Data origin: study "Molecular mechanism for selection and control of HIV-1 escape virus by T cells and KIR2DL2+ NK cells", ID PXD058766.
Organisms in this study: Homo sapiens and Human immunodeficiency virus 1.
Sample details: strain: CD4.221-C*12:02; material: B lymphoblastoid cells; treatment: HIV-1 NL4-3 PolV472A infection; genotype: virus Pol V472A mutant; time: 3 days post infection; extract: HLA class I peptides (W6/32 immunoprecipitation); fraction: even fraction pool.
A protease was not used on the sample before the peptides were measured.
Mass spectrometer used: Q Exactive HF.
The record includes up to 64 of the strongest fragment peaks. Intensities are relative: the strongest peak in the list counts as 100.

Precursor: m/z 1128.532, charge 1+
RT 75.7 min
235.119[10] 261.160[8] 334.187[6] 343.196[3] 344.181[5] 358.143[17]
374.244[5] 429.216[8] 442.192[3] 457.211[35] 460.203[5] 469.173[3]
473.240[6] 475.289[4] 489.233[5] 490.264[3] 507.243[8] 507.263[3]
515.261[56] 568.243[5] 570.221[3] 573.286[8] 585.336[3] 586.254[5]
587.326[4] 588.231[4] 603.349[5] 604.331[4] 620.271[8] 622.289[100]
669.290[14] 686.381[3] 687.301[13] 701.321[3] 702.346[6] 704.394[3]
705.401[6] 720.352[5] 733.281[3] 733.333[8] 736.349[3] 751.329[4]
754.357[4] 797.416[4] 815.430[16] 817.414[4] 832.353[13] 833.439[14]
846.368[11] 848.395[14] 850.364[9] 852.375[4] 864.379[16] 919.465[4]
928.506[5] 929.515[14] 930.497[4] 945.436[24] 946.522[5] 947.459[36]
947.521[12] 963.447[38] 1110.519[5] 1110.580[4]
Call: YITEPEMVF
Certainty: 99%
Mods: none
Monoisotopic mass: 1127.5209 Da
Explained intensity: 47%
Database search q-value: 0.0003
Species: Homo sapiens
Measured neutral mass: 1127.525 Da
Residues the ladder does not order: Y1-I2, P5-E6
Assignments:
| m/z | ion |
|---|---|
| 622.29 | y5 |
| 751.33 | y6 |
| 852.38 | y7 |
| 507.24 | b4 |
| 733.33 | b6 |
| 864.38 | b7 |
| 963.45 | b8 |
| 947.46 | y8-18 |
| 489.23 | b4-18 |
| 846.37 | b7-18 |
| 945.44 | b8-18 |
| 1110.52 | precursor-18 |
| 344.18 | int. ITE |
| 358.14 | int. PEM |
| 457.21 | int. PEMV |
Probably co-isolated: FLITQTELY [z=1] - b2 261.16, b3 374.24, b4 475.29, b5 603.35, b6 704.39, y6 754.36, b7 833.44, b8 946.52